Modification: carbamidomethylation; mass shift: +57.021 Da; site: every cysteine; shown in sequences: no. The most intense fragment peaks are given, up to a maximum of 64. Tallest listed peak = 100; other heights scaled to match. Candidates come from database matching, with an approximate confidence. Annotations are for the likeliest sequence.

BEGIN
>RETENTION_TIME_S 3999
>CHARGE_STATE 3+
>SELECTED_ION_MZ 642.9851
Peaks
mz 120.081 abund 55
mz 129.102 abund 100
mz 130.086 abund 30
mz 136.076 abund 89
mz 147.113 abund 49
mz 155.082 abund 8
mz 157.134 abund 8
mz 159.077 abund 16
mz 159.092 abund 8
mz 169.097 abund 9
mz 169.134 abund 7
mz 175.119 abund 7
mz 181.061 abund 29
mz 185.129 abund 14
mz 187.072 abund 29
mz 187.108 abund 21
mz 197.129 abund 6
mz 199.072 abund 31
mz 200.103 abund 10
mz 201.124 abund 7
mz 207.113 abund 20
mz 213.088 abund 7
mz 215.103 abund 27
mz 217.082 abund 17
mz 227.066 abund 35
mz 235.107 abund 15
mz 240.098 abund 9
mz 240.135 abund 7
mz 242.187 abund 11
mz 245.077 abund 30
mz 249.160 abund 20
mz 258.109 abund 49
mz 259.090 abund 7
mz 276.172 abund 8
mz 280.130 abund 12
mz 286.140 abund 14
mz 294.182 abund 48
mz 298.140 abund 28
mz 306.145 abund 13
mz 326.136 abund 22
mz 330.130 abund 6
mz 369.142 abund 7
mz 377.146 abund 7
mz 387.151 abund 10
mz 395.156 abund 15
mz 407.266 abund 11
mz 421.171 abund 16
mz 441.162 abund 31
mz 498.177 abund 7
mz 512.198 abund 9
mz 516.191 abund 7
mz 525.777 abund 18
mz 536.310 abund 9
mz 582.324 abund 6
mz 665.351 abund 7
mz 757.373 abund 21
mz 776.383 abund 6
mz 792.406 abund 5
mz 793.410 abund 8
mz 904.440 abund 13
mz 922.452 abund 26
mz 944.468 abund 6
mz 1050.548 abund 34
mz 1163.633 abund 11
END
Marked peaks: y(1) = 147.11; y(2) = 294.18; y(3) = 407.27; y(4) = 536.31; y(5) = 665.35; y(6) = 793.41; y(7) = 922.45; y(8) = 1050.55; y(8)++ = 525.78; y(9) = 1163.63; y(9)++ = 582.32; y(13)++ = 792.41; b(2) = 245.08; y(1)-H2O = 129.10; y(1)-NH3 = 130.09; y(2)-H2O = 276.17; y(6)-NH3 = 776.38; y(7)-H2O = 904.44; b(2)-H2O = 227.07; b(3)-H2O = 326.14; b(4)-H2O = 441.16; b(5)-H2O = 512.20; a(2) = 217.08; int DA-CO = 159.08; int DA = 187.07; int DV-CO = 187.11; int AY-CO = 207.11; int DV = 215.10; int AY = 235.11; int EQ-H2O = 240.10; int IK = 242.19; int EQ = 258.11; int VDA = 286.14; int AAY = 306.15; int DVD = 330.13; int EQE-H2O = 369.14; int EQE = 387.15; int DAAY = 421.17; int EQEE = 516.19; imm F = 120.08; imm Y = 136.08
Leading candidate: EDVDAAYIKEQEEIFK, near certain
Chemical formula: C86H131N19O31
Mass error: +4.0 ppm
Matched intensity: 77%
Bonds covered: 11 of 15
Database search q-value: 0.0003
Taxon: Treponema denticola
Residues the ladder does not order: E1-D2, D4-Y7

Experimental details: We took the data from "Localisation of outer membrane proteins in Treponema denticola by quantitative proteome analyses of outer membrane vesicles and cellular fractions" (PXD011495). Biological source: Treponema denticola ATCC 35405. Recorded for this sample: strain: ATCC 35405. Digestion of the proteins employed trypsin. Setup: Q Exactive, HCD.